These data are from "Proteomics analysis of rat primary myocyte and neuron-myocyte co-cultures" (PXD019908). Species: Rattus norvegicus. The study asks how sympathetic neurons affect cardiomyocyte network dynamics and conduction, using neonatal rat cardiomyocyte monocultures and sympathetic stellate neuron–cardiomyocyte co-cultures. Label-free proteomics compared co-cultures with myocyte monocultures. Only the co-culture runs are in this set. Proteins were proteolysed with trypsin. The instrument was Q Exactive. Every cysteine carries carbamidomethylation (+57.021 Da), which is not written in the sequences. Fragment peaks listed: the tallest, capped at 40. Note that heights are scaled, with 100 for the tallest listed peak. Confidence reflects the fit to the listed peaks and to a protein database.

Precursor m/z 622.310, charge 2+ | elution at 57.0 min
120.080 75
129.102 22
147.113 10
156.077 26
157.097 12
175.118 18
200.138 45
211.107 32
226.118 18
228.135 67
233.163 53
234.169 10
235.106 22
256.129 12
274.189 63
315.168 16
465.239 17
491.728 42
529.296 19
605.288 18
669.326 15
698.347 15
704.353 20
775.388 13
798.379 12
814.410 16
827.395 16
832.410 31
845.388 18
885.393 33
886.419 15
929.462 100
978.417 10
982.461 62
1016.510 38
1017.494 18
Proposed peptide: KADTGKMYAMK (prob. 50%)
Precursor neutral mass: 1242.605 Da
Labelled peaks: 929.46 [y8], 200.14 [b2], 129.10 [y1-H2O], 465.24 [y8²⁺], 315.17 [b3], 147.11 [y1]